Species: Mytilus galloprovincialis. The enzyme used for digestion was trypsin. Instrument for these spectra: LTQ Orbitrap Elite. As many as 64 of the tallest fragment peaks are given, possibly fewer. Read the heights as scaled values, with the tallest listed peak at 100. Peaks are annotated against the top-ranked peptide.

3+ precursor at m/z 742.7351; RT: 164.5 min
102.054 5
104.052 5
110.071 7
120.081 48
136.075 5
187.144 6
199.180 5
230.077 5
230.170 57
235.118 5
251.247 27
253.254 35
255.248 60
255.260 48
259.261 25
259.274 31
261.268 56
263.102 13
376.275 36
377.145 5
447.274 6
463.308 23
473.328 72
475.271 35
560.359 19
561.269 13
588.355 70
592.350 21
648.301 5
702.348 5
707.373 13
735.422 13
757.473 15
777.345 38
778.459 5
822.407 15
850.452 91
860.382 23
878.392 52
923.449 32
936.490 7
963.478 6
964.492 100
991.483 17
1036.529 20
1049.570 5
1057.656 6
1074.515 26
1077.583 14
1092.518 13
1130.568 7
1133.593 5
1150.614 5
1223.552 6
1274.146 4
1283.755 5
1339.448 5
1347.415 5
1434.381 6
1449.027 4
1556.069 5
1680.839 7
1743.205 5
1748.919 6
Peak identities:
- immonium E, 102.054
- immonium M, 104.052
- immonium F, 120.081
- tag ion, 230.170
- y1, 376.275
- y2, 473.328
- b3, 561.269
- b4, 648.301
- y5, 757.473
- b5, 777.345
- b6-H2O, 860.382
- b6, 878.392
- a7, 963.478
- b7, 991.483
- b8-H2O, 1074.515
- b8, 1092.518
- b9, 1223.552
Sequence: (tmt)-TDDSETITMFVGNLPK(tmt), 0.90
Calculated monoisotopic mass: 2225.1655 Da; Matched intensity: 33%; Bond coverage: 10 of 15; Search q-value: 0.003; From protein: Nucleolin (MGAL_10B047439, A0A8B6EPX2); Location: 224-239; Neutral mass: 2225.183 Da